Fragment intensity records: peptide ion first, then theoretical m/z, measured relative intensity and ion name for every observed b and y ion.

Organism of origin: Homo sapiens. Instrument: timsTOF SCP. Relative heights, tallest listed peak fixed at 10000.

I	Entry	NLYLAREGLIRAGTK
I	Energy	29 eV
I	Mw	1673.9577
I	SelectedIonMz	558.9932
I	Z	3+
Product m/z|Relative|label
323.21|4829|y6++
376.22|1912|y4
391.20|2230|b3
504.28|2820|b4
532.32|2181|y5
550.83|2378|y10++
586.35|3848|y11++
642.89|4070|y12++
724.42|10000|y13++
764.93|3137|b14++
780.96|3137|y14++
815.51|980|y8
//

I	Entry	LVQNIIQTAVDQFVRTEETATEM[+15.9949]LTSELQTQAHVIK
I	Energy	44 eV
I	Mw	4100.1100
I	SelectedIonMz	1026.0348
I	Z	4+
Product m/z|Relative|label
213.16|9536|b2
341.22|5093|b3
455.26|10000|b4
519.31|5000|y9++
568.35|8149|b5
681.43|4907|b6
809.49|4629|b7
924.53|2222|y8
981.57|7593|b9
1009.02|6479|y18++
1179.62|6758|b21++
//

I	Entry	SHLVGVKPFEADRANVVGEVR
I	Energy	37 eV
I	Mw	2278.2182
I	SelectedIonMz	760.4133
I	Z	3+
Product m/z|Relative|label
225.10|3767|b2
338.18|5767|b3
437.25|3257|b4
494.27|2605|b5
593.32|4790|y11++
593.34|4373|b6
731.38|10000|y13++
893.48|4094|y16++
971.53|5396|y18++
1028.07|3999|y19++
//